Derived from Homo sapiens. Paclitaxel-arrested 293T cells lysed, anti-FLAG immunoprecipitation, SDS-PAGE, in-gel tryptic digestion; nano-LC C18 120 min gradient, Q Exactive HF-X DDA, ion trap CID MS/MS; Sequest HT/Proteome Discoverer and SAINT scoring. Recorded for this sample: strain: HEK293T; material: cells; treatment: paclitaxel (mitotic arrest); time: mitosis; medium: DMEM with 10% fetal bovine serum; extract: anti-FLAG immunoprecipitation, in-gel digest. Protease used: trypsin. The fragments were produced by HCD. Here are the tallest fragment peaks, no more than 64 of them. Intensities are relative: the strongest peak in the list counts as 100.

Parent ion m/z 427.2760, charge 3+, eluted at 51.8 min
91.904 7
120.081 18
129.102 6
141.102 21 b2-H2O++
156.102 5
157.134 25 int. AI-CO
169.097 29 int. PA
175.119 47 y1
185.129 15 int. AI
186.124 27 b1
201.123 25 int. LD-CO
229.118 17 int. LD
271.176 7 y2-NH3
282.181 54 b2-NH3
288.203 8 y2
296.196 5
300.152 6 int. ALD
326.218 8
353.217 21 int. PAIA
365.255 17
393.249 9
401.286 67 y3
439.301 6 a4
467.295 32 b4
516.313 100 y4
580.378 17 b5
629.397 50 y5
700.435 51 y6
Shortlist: {"[Carbamidomethyl]-KLPAIALDLLR": "80%", "K[Carbamidomethyl]LPAIALDLLR": "10%"}
The fragments leave the site open.
Source protein: Myb-binding protein 1A (MYBBP1A, Q9BQG0)
Measured neutral mass: 1278.806 Da